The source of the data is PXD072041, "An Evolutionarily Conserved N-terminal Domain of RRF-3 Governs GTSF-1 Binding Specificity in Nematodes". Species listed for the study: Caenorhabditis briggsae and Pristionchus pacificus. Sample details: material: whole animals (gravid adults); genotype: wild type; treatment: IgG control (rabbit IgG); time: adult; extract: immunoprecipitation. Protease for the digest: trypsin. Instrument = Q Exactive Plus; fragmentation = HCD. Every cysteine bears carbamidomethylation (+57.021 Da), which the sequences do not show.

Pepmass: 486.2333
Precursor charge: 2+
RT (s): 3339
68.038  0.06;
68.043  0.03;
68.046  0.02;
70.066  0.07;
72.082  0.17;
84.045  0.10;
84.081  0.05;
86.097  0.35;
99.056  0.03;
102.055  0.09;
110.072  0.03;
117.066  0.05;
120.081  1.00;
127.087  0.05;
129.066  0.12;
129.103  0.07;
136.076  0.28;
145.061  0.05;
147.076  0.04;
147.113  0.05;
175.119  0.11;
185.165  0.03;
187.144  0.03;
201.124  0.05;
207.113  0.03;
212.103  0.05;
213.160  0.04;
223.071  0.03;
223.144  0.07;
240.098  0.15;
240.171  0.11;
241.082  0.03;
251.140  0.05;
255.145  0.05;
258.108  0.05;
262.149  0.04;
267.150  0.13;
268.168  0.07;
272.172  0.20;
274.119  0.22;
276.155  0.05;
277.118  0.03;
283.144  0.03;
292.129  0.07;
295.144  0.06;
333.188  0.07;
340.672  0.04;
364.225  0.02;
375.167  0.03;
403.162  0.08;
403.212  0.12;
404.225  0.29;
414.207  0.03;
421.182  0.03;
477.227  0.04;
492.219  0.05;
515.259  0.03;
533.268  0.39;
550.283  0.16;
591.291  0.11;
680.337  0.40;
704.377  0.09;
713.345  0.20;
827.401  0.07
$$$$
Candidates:
- GSFFEAASR | 0.99
Molecular formula: C43H62N12O14 | Monoisotopic mass: 970.4508 Da | Bond coverage: 7 of 8 | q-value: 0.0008 | From protein: glucuronosyltransferase (WBGene00112128, A0A2A6CJ53) | Neutral mass: 970.452 Da | Stretches of unproven order: G1-S2
Fragment ions: imm(E-H2O) 84.045; imm(E) 102.055; a2+ 117.066; imm(F) 120.081; b2+ 145.061; y1+ 175.119; y2+ 262.149; int FF-CO 267.150; b3-H2O+ 274.119; int FE 277.118; b3+ 292.129; int FF 295.144; y3+ 333.188; y6++ 340.672; y4+ 404.225; y7++ 414.207; b4-H2O+ 421.182; parent-H2O++ 477.227; y5-H2O+ 515.259; y5+ 533.268; y6+ 680.337; y7+ 827.401